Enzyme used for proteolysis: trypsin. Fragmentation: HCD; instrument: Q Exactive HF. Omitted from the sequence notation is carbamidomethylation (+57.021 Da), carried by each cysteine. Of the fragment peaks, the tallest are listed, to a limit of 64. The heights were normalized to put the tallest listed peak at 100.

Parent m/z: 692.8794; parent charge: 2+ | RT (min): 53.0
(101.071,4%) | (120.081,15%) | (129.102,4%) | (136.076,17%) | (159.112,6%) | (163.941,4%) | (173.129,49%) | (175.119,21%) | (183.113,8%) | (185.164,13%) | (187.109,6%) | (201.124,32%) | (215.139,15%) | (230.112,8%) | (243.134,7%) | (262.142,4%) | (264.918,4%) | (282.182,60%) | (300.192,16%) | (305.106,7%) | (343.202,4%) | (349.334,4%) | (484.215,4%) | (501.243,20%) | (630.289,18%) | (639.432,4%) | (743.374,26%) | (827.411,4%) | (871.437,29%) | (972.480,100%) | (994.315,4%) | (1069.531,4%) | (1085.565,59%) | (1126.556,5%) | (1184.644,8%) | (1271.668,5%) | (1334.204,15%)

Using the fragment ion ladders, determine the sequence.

The precursor is at m/z 692.8794, its charge is 2+, and its neutral mass is 1383.744 Da.

In the y series, reading runs from the C-terminus and begins at water plus a proton (19.018):
y1 175.119: +156.101 = R
y3 501.243: +326.124 = perhaps Y + Y
y4 630.289: +129.046 = E
y5 743.374: +113.085 = L/I
y6 871.437: +128.063 = Q
y7 972.480: +101.043 = T
y8 1085.565: +113.085 = L/I
y9 1184.644: +99.079 = V
y10 1271.668: +87.024 = S
Going from the last y ion to the whole peptide (MH+): 113.08 = L/I

b-ion ladder, read starting at the N-terminus, from a single proton (1.007):
b2 201.124: +200.117 = a gap consistent with L/I + S, or T + V
b3 300.192: +99.068 = V

Putting the steps together: LSVLTQLE[326.124 Da]R. This is not a full sequence. Any L could be I.

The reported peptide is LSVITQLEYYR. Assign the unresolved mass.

- YY: calculated 326.127, observed 326.124
Total: 1383.740 Da calculated, 1383.744 Da from the precursor.

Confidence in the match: confident, 99%
Assignments:
mz,ion
101.07,immonium Q
136.08,immonium Y
159.11,internal-SV-CO
173.13,a2
175.12,y1
183.11,b2-H2O
187.11,internal-SV
201.12,b2
215.14,internal-IT
230.11,internal-TQ
243.13,internal-LE
282.18,b3-H2O
300.19,b3
484.22,y3-NH3
501.24,y3
630.29,y4
743.37,y5
871.44,y6
972.48,y7
1085.57,y8
1184.64,y9
1271.67,y10